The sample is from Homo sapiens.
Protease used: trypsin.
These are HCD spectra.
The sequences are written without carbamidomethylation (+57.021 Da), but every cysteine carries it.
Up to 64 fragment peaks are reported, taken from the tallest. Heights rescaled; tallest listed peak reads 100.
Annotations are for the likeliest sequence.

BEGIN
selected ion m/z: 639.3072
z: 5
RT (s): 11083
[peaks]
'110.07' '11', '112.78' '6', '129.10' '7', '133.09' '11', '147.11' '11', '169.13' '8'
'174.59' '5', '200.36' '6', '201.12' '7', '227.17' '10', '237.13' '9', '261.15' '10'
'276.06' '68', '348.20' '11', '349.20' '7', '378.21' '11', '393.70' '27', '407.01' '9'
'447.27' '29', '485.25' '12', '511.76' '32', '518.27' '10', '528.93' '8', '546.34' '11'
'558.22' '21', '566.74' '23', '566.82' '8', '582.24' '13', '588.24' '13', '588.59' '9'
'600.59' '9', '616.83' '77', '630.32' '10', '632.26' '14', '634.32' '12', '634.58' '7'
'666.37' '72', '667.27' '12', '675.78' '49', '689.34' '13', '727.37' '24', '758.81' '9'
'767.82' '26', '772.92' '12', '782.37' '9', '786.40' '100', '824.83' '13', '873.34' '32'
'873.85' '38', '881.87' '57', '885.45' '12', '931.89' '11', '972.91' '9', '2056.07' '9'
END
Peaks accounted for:
- 147.11: y1+
- 261.15: y2+
- 689.34: y6+
- 786.40: y7+
- 393.70: y7++
- 885.45: y8+
- 511.76: y9++
- 616.83: y11++
- 666.37: y12++
- 772.92: y14++
- 566.74: b9++
- 632.26: b10++
- 675.78: b11++
- 767.82: b13++
- 824.83: b14++
- 881.87: b15++
- 588.24: b15+++
- 129.10: y1-H2O+
- 558.22: b9-NH3++
- 667.27: b11-NH3++
- 758.81: b13-H2O++
- 873.34: b15-NH3++
- 237.13: int. HV
- 348.20: int. PIH
- 447.27: int. VPIH
- 110.07: imm(H)
- 873.85: b15-NH3++ iso1
Ranking: {"QMSDRRENDMSPSNNVVPIHVPPTTENK": 0.99}
Modified residues: none; Monoisotopic mass: 3191.5088 Da; Explained intensity: 70%; Bond coverage: 14 of 27; Taxon: Homo sapiens; Observed mass: 3191.500 Da; Residues whose order the peaks leave open: Q1-D9, P12-S13, P18-I19, P23-E26